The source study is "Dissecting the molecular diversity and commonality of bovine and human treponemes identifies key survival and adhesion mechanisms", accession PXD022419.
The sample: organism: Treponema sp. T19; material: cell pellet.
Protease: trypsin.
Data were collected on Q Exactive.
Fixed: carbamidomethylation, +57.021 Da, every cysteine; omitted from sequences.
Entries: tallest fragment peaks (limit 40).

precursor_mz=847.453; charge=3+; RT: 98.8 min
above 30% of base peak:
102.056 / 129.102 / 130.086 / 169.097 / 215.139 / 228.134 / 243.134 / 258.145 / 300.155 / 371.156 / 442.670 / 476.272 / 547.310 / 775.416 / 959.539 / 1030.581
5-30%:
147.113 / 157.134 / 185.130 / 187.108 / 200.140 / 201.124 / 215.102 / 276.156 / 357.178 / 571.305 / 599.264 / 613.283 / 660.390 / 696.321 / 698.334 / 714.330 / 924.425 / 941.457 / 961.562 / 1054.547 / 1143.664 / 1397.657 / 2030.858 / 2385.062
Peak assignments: [(147.113, "y(1) +K"), (276.156, "y(2) +E"), (476.272, "y(4) +SL"), (547.310, "y(5) +A"), (660.390, "y(6) +L"), (775.416, "y(7) +D"), (959.539, "y(9) +LA"), (1030.581, "y(10) +A"), (1143.664, "y(11) +L"), (215.102, "b(2) +VD"), (698.334, "b(7)"), (1397.657, "b(13)"), (129.102, "y(1)-H2O"), (130.086, "y(1)-NH3"), (258.145, "y(2)-H2O"), (187.108, "a(2)"), (157.134, "internal-LA-CO"), (169.097, "internal-PA"), (185.130, "internal-LA"), (200.140, "internal-IN-CO"), (201.124, "internal-SL"), (215.139, "internal-TI"), (228.134, "internal-IN"), (243.134, "internal-IE"), (300.155, "internal-LAD"), (357.178, "internal-NIE"), (371.156, "internal-DPAS"), (613.283, "internal-PASDIE"), (102.056, "immonium E")]
Top hit: VDPASDIETINIELALADLASLEK
Probability correct: 90%
Calculated monoisotopic mass: 2539.3269 Da
Bonds covered: 11 of 23
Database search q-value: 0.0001
Protein match: Ribosome-binding ATPase YchF (ychF, A0AA87NRC4)
Protein positions: 119-142
Order not fixed by the main ion series: V1-D2, P3-I7, E8-E13, L16-A17, S21-L22